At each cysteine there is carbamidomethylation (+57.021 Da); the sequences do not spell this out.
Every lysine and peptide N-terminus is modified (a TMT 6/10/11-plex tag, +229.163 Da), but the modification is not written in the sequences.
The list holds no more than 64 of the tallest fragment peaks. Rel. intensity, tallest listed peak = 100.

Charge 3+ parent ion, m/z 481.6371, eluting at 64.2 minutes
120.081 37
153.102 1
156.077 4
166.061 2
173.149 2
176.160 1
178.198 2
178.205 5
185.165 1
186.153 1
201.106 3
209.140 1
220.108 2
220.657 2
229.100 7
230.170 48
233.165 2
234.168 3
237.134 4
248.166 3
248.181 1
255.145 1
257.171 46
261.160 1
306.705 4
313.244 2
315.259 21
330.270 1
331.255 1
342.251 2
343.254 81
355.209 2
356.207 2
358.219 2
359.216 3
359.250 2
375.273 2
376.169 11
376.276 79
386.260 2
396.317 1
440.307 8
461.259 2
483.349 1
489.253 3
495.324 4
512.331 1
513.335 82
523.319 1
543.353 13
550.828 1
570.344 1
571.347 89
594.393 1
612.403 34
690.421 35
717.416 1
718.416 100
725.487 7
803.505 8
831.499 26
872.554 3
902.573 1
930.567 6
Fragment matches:
y1 +K: 376.276
y2 +H: 513.335
y2²⁺: 257.171
y3 +V: 612.403
y3²⁺: 306.705
y4 +I: 725.487
y5 +F: 872.554
y7²⁺ +PM: 550.828
b1 +I: 343.254
b2 +P: 440.307
b3 +M: 571.347
b4 +F: 718.416
b5 +I: 831.499
b6 +V: 930.567
y1-NH3: 359.250
y2-H2O: 495.324
y3-H2O: 594.393
a1: 315.259
a3: 543.353
a4: 690.421
a5: 803.505
a6: 902.573
internal-PM-CO: 201.106
internal-VH-CO: 209.140
internal-PM: 229.100
internal-FI-CO: 233.165
internal-VH: 237.134
internal-FI: 261.160
internal-PMF: 376.169
internal-PMFI: 489.253
Imm-F: 120.081
whole tag: 230.170
Suggested sequence: IPMFIVHK
Conf.: confident, 99%
Calculated mass: 1441.8885 Da
Mass error: +0.7 ppm
Intensity explained: 93%
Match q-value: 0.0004
Source protein: Prolyl endopeptidase (Prep, Q9QUR6)
Residues: 450-457
Taxon: Mus musculus
Residues whose order the peaks leave open: none

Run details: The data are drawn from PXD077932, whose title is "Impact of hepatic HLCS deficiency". Organism(s): Mus musculus. Proteins were subjected to digestion with trypsin. Spectra were recorded on Orbitrap Fusion Lumos using HCD fragmentation.